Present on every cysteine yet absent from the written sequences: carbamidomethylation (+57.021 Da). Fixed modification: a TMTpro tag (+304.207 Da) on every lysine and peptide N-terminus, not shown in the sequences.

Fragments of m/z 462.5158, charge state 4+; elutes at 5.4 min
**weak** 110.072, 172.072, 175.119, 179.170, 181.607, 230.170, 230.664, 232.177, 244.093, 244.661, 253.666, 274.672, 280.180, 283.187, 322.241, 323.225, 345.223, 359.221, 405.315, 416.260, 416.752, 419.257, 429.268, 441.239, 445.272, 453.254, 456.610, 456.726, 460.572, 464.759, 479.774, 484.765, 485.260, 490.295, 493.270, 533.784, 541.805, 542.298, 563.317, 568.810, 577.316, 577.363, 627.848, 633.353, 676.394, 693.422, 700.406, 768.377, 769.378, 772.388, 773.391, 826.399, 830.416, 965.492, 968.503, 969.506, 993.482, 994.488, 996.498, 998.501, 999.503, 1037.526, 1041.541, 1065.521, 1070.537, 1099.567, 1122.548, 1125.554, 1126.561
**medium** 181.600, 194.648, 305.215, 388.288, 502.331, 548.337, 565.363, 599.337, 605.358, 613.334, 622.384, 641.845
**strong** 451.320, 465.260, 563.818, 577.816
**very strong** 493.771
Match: GGAARPN(deam)GPAAGNK
Confidence: 95%
Mods: deamidation on N7 | Molecular formula: C66[13C]14H133N21[15N]4O24 | Monoisotopic mass: 1846.0306 Da | Precursor mass error: +1.9 ppm | Explained intensity: 64% | Neutral mass: 1846.034 Da | Stretches of unproven order: G1-G2, A4-R5, P6-N7
Interpreted peaks: 172.072 is int(GN), 274.672 is y2-NH3++, 283.187 is y2++, 305.215 is intact tag, 359.221 is b5++, 419.257 is b2, 451.320 is y1, 453.254 is y11+++, 465.260 is b7++, 484.765 is b8-H2O++, 485.260 is b8-NH3++, 490.295 is b3, 493.771 is b8++, 533.784 is b9-NH3++, 542.298 is b9++, 548.337 is y2-NH3, 565.363 is y2, 568.810 is b10-H2O++, 577.816 is b10++, 605.358 is y3-NH3, 613.334 is b11++, 622.384 is y3, 641.845 is b12++, 676.394 is y4-NH3, 693.422 is y4, 700.406 is b5-NH3, 969.506 is b8-NH3

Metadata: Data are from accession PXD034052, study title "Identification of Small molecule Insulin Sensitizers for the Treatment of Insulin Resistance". The specimen is from Mus musculus. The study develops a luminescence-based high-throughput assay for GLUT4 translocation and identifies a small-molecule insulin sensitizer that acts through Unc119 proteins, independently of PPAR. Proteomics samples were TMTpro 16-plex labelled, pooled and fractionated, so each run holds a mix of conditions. Protein digestion was performed with trypsin. Spectra were recorded on Orbitrap Eclipse using HCD fragmentation.